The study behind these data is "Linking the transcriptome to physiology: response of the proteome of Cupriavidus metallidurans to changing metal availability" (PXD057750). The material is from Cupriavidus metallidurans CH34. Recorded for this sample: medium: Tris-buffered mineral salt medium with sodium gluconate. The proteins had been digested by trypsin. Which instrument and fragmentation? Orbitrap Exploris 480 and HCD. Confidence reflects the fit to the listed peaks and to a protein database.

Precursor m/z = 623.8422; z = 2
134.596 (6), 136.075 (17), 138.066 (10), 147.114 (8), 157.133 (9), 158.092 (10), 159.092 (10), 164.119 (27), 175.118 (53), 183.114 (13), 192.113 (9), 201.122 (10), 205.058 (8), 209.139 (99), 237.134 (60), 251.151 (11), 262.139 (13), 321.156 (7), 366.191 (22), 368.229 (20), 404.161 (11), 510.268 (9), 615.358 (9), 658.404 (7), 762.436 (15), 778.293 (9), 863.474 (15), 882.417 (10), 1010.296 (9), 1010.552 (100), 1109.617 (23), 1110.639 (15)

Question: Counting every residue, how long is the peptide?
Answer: It contains 10 residues.

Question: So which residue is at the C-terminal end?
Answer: R = arginine.

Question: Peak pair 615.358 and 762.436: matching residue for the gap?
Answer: That is a gap of 147.078, so it matches phenylalanine (F) (residue mass 147.068).

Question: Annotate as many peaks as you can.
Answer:
  175.12 y1+
  615.36 y5+
  762.44 y6+
  863.47 y7+
  1010.55 y8+
  1109.62 y9+
  237.13 b2+
  366.19 b6++
  158.09 y1-NH3+
  368.23 y3-NH3+
  209.14 a2+

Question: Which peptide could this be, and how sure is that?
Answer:
1. HVFTFVMPIR (0.99)

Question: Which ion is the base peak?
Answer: m/z 1010.552 represents y8+, namely the last 8 residues (FTFVMPIR), charge 1+.

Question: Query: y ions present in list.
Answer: y1, y5, y6, y7, y8 and y9.